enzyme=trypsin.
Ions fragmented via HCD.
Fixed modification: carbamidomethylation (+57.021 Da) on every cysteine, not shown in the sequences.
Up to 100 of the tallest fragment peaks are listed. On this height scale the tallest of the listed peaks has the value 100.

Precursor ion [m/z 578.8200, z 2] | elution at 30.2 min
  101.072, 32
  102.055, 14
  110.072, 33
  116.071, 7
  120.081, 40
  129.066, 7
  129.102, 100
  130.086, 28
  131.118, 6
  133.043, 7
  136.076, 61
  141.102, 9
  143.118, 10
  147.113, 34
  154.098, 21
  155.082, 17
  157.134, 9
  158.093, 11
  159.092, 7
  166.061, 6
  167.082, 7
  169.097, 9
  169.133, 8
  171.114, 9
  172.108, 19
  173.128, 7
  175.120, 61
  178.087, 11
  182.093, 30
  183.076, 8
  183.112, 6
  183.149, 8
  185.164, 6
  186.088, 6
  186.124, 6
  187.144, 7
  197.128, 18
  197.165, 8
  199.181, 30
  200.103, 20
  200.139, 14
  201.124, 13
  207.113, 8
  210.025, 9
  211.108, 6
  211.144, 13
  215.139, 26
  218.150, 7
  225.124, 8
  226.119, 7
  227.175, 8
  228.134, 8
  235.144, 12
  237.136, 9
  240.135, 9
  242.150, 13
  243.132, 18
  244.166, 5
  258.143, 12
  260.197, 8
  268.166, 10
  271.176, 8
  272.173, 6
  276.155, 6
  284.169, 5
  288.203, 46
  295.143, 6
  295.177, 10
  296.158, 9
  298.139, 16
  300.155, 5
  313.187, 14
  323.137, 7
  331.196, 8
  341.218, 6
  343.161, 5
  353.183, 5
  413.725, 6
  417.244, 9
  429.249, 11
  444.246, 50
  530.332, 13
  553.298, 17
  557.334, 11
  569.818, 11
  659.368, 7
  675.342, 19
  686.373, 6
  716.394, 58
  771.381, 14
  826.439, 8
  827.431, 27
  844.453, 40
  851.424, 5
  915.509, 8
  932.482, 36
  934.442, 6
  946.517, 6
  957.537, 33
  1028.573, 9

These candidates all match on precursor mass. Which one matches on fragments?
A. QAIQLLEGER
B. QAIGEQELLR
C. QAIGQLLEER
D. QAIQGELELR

Option D: QAIQGELELR.

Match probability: 99%
Peak assignments:
- y(1), 175.12
- y(2), 288.20
- y(3), 417.24
- y(4), 530.33
- y(5), 659.37
- y(6), 716.39
- y(7), 844.45
- y(8), 957.54
- y(9), 1028.57
- b(2), 200.10
- b(3), 313.19
- y(1)-NH3, 158.09
- y(2)-NH3, 271.18
- y(7)-H2O, 826.44
- y(7)-NH3, 827.43
- y(7)-H2O^2+, 413.73
- b(2)-H2O, 182.09
- b(2)-NH3, 183.08
- b(3)-H2O, 295.18
- b(3)-NH3, 296.16
- b(8)-H2O, 851.42
- a(1), 101.07
- a(2), 172.11
- parent-H2O^2+, 569.82
- int. GEL, 300.16
- immonium E, 102.06